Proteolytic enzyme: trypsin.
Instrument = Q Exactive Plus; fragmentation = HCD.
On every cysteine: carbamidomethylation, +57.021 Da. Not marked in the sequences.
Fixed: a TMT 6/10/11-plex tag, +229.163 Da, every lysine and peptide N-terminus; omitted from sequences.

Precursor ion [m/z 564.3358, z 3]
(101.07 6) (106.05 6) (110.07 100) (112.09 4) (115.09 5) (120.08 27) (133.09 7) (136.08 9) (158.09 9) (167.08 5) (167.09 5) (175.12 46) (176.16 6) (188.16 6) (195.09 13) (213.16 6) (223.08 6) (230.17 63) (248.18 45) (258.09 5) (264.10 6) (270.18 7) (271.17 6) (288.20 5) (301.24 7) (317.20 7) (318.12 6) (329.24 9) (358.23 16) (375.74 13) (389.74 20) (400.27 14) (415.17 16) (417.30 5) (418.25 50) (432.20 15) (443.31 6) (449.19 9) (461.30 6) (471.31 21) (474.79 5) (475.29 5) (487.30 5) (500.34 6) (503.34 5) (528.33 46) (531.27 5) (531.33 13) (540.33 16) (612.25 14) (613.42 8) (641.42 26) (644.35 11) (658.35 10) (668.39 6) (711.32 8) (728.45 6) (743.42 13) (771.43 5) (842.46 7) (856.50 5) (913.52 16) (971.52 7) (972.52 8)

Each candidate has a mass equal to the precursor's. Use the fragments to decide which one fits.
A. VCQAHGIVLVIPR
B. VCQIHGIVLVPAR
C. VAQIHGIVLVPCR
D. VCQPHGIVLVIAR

The answer is C. Looking at matched b and y ions, we get 2 for A, 2 for B, 14 for C and 2 for D.

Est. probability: 99%
Matched peaks:
- Q immonium, 101.07
- H immonium, 110.07
- R-NH3 immonium, 112.09
- y1-NH3, 158.09
- internal-HG-CO, 167.09
- y1, 175.12
- internal-HG, 195.09
- internal-IV, 213.16
- intact tag, 230.17
- internal-PC, 258.09
- internal-GIV, 270.18
- a1, 301.24
- y2-NH3, 318.12
- b1, 329.24
- b5++, 389.74
- b2, 400.27
- y3-NH3, 415.17
- b6++, 418.25
- y3, 432.20
- b7++, 474.79
- b7++ isotope, 475.29
- a3, 500.34
- b3, 528.33
- y4, 531.27
- a4, 613.42
- b4, 641.42
- y5, 644.35
- y6, 743.42
- y7, 856.50
- y8, 913.52